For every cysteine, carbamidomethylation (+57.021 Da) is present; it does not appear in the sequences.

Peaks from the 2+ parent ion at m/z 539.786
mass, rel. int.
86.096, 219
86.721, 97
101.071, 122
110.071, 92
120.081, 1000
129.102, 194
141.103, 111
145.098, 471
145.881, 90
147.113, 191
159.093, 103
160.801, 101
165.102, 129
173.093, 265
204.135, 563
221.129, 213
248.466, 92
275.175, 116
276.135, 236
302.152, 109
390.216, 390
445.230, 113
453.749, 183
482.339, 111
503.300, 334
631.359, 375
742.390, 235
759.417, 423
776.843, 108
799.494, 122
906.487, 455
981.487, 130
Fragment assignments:
ion	m/z
immonium F	120.081
y2	204.135
a2	145.098
y7	906.487
y6	759.417
y3	390.216
y5	631.359
y4	503.300
b2	173.093
internal-FQ	276.135
y6-NH3	742.390
immonium L/I	86.096
y1-H2O	129.102
y1	147.113
y7(2+)	453.749
immonium Q	101.071
y7-NH3(2+)	445.230
b3-H2O	302.152
immonium W	159.093
Putative peptide: ATFQQLWGK [99%]
Mods: none
Molecular formula: C51H75N13O13
Monoisotopic mass: 1077.5607 Da
Bond coverage: 7 of 8
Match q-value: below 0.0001

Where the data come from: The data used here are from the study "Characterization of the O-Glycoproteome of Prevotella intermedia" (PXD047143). Origin (species): Prevotella intermedia ATCC 25611 = DSM 20706. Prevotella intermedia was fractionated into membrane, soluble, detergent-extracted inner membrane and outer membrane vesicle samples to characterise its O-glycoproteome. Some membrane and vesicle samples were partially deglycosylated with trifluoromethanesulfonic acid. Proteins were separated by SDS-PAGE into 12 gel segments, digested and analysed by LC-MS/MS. The sample: strain: ATCC 25611. Peptides were generated by digestion with trypsin. Mass spectrometer used: Orbitrap Fusion Lumos.